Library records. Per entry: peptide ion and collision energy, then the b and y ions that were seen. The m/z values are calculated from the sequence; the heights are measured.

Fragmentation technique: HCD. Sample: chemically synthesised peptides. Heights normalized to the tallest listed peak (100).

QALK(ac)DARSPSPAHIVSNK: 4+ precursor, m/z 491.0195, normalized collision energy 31
147.113|20 = y1
200.103|3 = b2
261.156|8 = y2
313.187|8 = b3
348.188|17 = y3
349.203|34 = y6^2+
413.233|3 = b7^2+
433.248|17 = y8^2+
447.256|40 = y4
455.253|100 = y13^3+
476.764|3 = y9^2+
493.595|69 = y14^3+
525.291|3 = y10^2+
550.297|56 = y15^3+
560.340|44 = y5
568.807|3 = y11^2+
587.992|31 = y16^3+
611.671|4 = y17^3+
682.376|3 = y13^2+
697.399|18 = y6
739.889|10 = y14^2+
768.436|9 = y7
824.942|3 = y15^2+
825.458|4 = b7
865.489|3 = y8

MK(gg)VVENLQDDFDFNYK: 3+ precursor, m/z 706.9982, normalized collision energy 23
147.113|4 = y1
310.176|6 = y2
351.186|2 = b5^2+
374.186|9 = b2
408.208|15 = b6^2+
417.195|3 = y6^2+
424.219|8 = y3
464.750|34 = b7^2+
473.254|15 = b3
528.779|14 = b8^2+
532.222|2 = y8^2+
571.287|13 = y4
572.322|13 = b4
586.292|8 = b9^2+
596.251|19 = y9^2+
643.806|10 = b10^2+
652.793|10 = y10^2+
686.314|28 = y5
709.815|2 = y11^2+
717.340|2 = b11^2+
774.336|2 = y12^2+
774.854|5 = b12^2+
815.408|72 = b6
823.870|1 = y13^2+
833.383|25 = y6
848.388|1 = b13^2+
873.404|1 = y14^2+
905.409|1 = b14^2+
928.492|38 = b7
948.410|28 = y7
986.941|1 = b15^2+
994.473|2 = y15^2+
1056.551|4 = b8
1063.437|100 = y8
1191.495|33 = y9
1286.604|2 = b10
1304.579|2 = y10

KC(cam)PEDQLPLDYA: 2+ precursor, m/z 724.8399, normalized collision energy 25
253.118|41 = y2
289.133|13 = b2
368.145|8 = y3
379.661|2 = b6^2+
436.203|5 = b7^2+
481.229|2 = y4
484.729|8 = b8^2+
515.228|4 = b4
541.271|3 = b9^2+
578.282|69 = y5
598.784|25 = b10^2+
630.255|6 = b5
680.316|14 = b11^2+
691.366|6 = y6
758.314|11 = b6
871.398|100 = b7
968.451|2 = b8
1081.535|21 = b9
1160.547|5 = y10
1196.562|50 = b10

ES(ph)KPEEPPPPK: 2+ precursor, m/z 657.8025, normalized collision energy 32
147.113|2 = y1
244.166|29 = y2
341.218|31 = y3
438.271|14 = y4
445.735|8 = y8^2+
509.782|4 = y9^2+
535.324|57 = y5
793.409|5 = y7
890.462|100 = y8

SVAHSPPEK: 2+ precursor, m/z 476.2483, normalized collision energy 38
147.113|34 = y1
187.108|37 = b2
258.145|16 = b3
276.155|12 = y2
290.148|4 = b6^2+
338.674|9 = b7^2+
347.680|16 = y6^2+
373.208|29 = y3
383.198|8 = y7^2+
395.204|13 = b4
470.261|100 = y4
482.236|17 = b5
557.293|40 = y5
579.289|8 = b6
676.341|4 = b7
694.352|8 = y6
765.389|13 = y7

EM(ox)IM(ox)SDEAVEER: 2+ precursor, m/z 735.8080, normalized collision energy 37
175.119|37 = y1
277.085|46 = b2
304.162|55 = y2
390.169|8 = b3
433.204|33 = y3
532.273|22 = y4
603.310|45 = y5
732.352|59 = y6
847.379|33 = y7
934.411|100 = y8
1081.447|15 = y9
1194.531|5 = y10

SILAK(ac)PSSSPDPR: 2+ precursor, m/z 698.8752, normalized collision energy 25
201.123|8 = b2
272.172|32 = y2
314.207|10 = b3
385.245|10 = b4
421.704|1 = y8^2+
484.251|2 = y4
506.757|5 = y9^2+
542.275|3 = y10^2+
555.350|16 = b5
598.817|16 = y11^2+
658.315|1 = y6
745.348|2 = y7
842.400|100 = y8
913.499|1 = b9
1012.506|12 = y9
1083.543|12 = y10
1125.579|4 = b11
1196.627|4 = y11

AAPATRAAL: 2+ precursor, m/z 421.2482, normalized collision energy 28
132.102|2 = y1
143.081|4 = b2
284.664|6 = b6^2+
350.211|100 = y7^2+
531.325|13 = y5
568.320|3 = b6
602.362|20 = y6
699.415|20 = y7

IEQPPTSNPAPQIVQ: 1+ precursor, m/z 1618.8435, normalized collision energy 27
584.340|38 = y5
655.377|1 = y6
666.346|1 = b6
752.430|68 = y7
753.378|5 = b7
866.473|16 = y8
867.421|16 = b8
953.505|3 = y9
964.473|3 = b9
1035.510|43 = b10
1132.563|2 = b11
1151.605|4 = y11
1248.658|100 = y12
1260.622|6 = b12
1373.706|14 = b13
1376.717|10 = y13
1472.774|17 = b14

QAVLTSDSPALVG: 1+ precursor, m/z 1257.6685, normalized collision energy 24
299.171|4 = b3
412.255|6 = b4
456.282|25 = y5
513.303|6 = b5
543.314|13 = y6
600.335|5 = b6
658.341|1 = y7
715.362|16 = b7
745.373|9 = y8
802.394|45 = b8
846.420|14 = y9
899.447|4 = b9
959.504|11 = y10
970.484|25 = b10
1058.573|3 = y11
1083.568|65 = b11
1182.636|100 = b12